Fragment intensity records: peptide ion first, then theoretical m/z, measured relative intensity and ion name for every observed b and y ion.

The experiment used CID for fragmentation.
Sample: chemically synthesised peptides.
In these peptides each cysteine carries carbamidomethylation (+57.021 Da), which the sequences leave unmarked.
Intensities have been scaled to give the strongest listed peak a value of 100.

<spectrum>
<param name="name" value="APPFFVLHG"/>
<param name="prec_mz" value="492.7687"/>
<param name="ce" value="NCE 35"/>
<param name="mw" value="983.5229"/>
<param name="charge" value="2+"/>
<mass>169.0972 213.0982 266.1499 326.1823 360.1974 408.7238 413.2183 425.2507 455.2527 457.2502 560.2867 572.3191 659.3552 719.3875 772.4392 816.4403</mass>
<relInt>13 2 1 2 1 47 4 4 16 57 2 6 2 5 3 100</relInt>
<ion>"b2" "y2" "b3" "y3" "y6²⁺" "y7²⁺" "b4" "y4" "b8²⁺" "y8²⁺" "b5" "y5" "b6" "y6" "b7" "y7"</ion>
</spectrum>

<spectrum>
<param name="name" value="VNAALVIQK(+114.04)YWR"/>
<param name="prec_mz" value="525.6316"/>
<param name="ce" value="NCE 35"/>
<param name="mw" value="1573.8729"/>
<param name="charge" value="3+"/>
<mass>175.1190 214.1186 285.1557 356.1928 361.1983 383.7034 447.7327 469.2769 504.2747 553.8089 568.3453 610.3510 645.8695 681.3881 681.4294 700.8879 738.4095 766.3995 809.4880 894.4581 1007.5421</mass>
<relInt>3 10 5 2 6 5 8 4 22 22 4 26 18 1 100 1 19 5 1 4 3</relInt>
<ion>"y1" "b2" "b3" "b4" "y2" "y4²⁺" "y5²⁺" "b5" "y6²⁺" "y7²⁺" "b6" "y8²⁺" "y9²⁺" "y10²⁺" "b7" "b11²⁺" "y11²⁺" "y4" "b8" "y5" "y6"</ion>
</spectrum>

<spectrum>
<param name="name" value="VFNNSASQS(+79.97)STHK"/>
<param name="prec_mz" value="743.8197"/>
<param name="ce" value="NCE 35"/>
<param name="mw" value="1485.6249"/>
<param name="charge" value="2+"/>
<mass>247.1441 284.1717 361.1870 385.2194 427.6738 463.1924 472.2514 475.2299 506.7084 562.2620 563.7299 620.7513 633.2991 639.2498 670.7670 720.3311 767.3083 848.3897 854.3404 925.3775 1012.4095 1015.3881 1102.4200 1126.4525 1240.4954 1340.5267</mass>
<relInt>8 3 14 8 3 8 21 18 4 19 16 100 24 55 28 14 9 20 77 46 36 2 2 27 15 13</relInt>
<ion>"b2" "y2" "b3" "y3" "y7²⁺" "y8²⁺" "y4" "b4" "y9²⁺" "b5" "y10²⁺" "y11²⁺" "b6" "y5" "b12²⁺" "b7" "y6" "b8" "y7" "y8" "y9" "b9" "b10" "y10" "y11" "b12"</ion>
</spectrum>

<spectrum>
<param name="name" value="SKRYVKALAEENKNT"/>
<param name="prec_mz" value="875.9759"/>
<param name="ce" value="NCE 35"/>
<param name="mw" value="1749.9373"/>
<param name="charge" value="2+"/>
<mass>362.2034 372.2354 473.7953 476.2463 509.3138 535.2987 573.8351 605.2889 634.3671 638.3564 695.3779 734.3315 759.4254 762.4621 768.4125 805.3687 816.4468 832.4600 833.4992 918.4527 946.5833 989.4898 1017.6204 1117.5848 1146.6630 1216.6532 1275.7056 1379.7166 1389.7485</mass>
<relInt>2 4 1 5 2 3 2 6 13 5 13 6 100 27 11 22 68 3 13 8 33 16 24 7 23 1 25 3 9</relInt>
<ion>"y3" "b3" "b8²⁺" "y4" "b9²⁺" "b4" "b10²⁺" "y5" "b5" "b11²⁺" "b12²⁺" "y6" "b13²⁺" "b6" "y13²⁺" "y7" "b14²⁺" "y14²⁺" "b7" "y8" "b8" "y9" "b9" "y10" "b10" "y11" "b11" "y12" "b12"</ion>
</spectrum>

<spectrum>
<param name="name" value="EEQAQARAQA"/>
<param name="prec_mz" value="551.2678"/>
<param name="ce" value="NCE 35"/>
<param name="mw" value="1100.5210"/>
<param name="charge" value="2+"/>
<mass>289.1506 387.1510 422.2252 442.7147 445.2518 486.7465 506.7440 516.2889 586.2467 644.3475 657.2839 715.3846 813.3849 843.4431 884.4221</mass>
<relInt>14 10 9 10 46 8 100 70 21 12 5 9 16 9 17</relInt>
<ion>"y3" "b3" "y8²⁺" "b8²⁺" "y4" "y9²⁺" "b9²⁺" "y5" "b5" "y6" "b6" "y7" "b7" "y8" "b8"</ion>
</spectrum>

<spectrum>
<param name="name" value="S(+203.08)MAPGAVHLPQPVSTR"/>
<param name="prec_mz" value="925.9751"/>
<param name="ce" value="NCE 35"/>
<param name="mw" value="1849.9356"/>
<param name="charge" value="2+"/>
<mass>363.1987 462.2671 493.1963 559.3198 567.3250 602.8435 631.3542 646.8188 647.2705 679.8806 687.3784 715.3992 744.8794 780.9194 784.4312 788.3954 838.9193 897.5153 954.4349 1034.5741 1067.5190 1133.6426 1164.5718 1204.6797 1261.7012 1292.6304 1358.7539 1429.7910 1488.7516 1676.8312</mass>
<relInt>4 3 2 15 2 1 1 2 1 100 3 19 1 4 78 2 3 26 4 34 17 12 1 1 2 6 19 2 5 1</relInt>
<ion>"y3" "y4" "b3" "y5" "y10²⁺" "y11²⁺" "y12²⁺" "b11²⁺" "b5" "y13²⁺" "y6" "y14²⁺" "b13²⁺" "y15²⁺" "y7" "b14²⁺" "b15²⁺" "y8" "b8" "y9" "b9" "y10" "b10" "y11" "y12" "b11" "y13" "y14" "b13" "b15"</ion>
</spectrum>